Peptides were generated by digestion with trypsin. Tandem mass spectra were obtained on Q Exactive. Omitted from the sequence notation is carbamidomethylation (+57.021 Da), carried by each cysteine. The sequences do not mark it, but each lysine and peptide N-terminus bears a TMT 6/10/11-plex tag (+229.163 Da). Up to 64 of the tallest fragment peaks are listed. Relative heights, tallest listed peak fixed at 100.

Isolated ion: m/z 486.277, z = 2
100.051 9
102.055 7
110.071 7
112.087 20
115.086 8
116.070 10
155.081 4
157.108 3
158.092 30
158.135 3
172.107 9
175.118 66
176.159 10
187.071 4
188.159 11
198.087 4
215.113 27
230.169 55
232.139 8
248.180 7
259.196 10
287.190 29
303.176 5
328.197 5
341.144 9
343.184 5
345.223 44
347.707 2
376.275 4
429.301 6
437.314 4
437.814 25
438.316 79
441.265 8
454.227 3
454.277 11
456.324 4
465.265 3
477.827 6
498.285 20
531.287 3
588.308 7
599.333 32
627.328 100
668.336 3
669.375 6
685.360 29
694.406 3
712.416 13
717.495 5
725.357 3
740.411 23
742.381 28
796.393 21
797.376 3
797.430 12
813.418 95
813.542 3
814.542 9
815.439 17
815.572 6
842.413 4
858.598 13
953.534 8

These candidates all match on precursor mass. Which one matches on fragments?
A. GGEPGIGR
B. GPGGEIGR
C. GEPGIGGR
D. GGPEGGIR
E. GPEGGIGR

Candidate B.

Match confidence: very strong, 99%
Assignments: y(1) +R (175.12), y(2) +G (232.14), y(3) +I (345.22), y(5) +GE (531.29), y(6) +G (588.31), y(7) +P (685.36), y(7)^2 (343.18), b(1) +G (287.19), b(3) +PG (441.27), b(4) +G (498.29), b(5) +E (627.33), b(6) +I (740.41), b(7) +G (797.43), y(1)-H2O (157.11), y(1)-NH3 (158.09), y(2)-NH3 (215.11), y(3)-NH3 (328.20), y(7)-NH3 (668.34), a(1) (259.20), a(5) (599.33), a(6) (712.42), internal PG (155.08), internal GE (187.07), internal PGGE (341.14), internal PGGEI (454.23), imm. E (102.06), imm. R-NH3 (112.09), cleaved tag (230.17)